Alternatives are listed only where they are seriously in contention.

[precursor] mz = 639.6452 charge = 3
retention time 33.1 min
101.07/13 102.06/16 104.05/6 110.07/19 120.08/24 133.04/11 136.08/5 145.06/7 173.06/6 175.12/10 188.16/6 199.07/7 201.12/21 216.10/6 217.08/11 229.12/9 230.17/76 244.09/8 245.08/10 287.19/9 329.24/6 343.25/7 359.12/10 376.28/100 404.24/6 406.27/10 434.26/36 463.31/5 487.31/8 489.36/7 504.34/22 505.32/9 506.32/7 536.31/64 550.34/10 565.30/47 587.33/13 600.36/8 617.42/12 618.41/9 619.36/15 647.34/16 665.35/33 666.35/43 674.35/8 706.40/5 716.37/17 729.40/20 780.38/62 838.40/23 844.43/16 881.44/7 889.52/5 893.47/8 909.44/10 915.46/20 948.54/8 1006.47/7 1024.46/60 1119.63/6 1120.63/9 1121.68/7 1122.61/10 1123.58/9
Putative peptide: [TMT6plex]-GFMTN[Deamidated]GADIDEC[Carbamidomethyl]K[TMT6plex], probability 0.95
Modified residues: a TMT 6/10/11-plex tag on the N-terminus, deamidation on N5, carbamidomethylation on C12 and a TMT 6/10/11-plex tag on K13
Monoisotopic mass: 1915.9061 Da
Matched intensity: 67%
Cleavages seen: 11 of 12
Protein: Fibrillin-1 (FBN1, P35555)
Order not fixed by the main ion series: N5-G6
Fragment assignments: imm E at 102.06, imm M at 104.05, imm F at 120.08, imm C(cam) at 133.04, internal N[Deamidated]G-CO at 145.06, internal N[Deamidated]G at 173.06, internal TN[Deamidated]-H2O at 199.07, internal DI-CO at 201.12, internal TN[Deamidated] at 217.08, internal DI at 229.12, intact tag at 230.17, internal N[Deamidated]GA at 244.09, internal DE at 245.08, b1 at 287.19, internal N[Deamidated]GAD at 359.12, y1 at 376.28, a2 at 406.27, b2 at 434.26, y2 at 536.31, b3 at 565.30, y3-H2O at 647.34, y3 at 665.35, b4 at 666.35, y4 at 780.38, b6 at 838.40, a7 at 881.44, b7 at 909.44, b8 at 1024.46

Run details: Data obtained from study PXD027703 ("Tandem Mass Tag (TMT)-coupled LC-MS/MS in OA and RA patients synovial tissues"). Sample from Homo sapiens. The digest was prepared with trypsin. The instrument was Q Exactive, and the fragmentation method was HCD.